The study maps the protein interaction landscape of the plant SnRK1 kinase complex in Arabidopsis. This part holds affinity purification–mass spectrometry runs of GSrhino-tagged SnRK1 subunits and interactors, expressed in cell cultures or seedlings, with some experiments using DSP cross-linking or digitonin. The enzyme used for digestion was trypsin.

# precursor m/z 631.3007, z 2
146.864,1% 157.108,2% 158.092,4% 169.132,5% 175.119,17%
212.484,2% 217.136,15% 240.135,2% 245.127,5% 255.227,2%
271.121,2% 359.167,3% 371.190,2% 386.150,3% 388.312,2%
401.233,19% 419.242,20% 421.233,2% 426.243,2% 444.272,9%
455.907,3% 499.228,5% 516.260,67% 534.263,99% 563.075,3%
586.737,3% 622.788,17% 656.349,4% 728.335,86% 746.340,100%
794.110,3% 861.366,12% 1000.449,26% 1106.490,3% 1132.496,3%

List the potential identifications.
IMRDPDTGNSR, 99%

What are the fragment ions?
157.108 is y1-H2O, 158.092 is y1-NH3, 175.119 is y1, 217.136 is a2, 245.127 is b2, 359.167 is y3-NH3, 401.233 is b3, 499.228 is b4-NH3, 516.260 is b4, 534.263 is y5, 622.788 is p-NH3++, 728.335 is b6, 746.340 is y7, 861.366 is y8, 1000.449 is b9

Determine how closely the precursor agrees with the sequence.
That is an error of -1.0 ppm, since the calculated m/z is 631.3013.

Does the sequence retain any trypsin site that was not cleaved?
Missed sites: 1, after R3.

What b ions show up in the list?
b2, b3, b4, b6 and b9.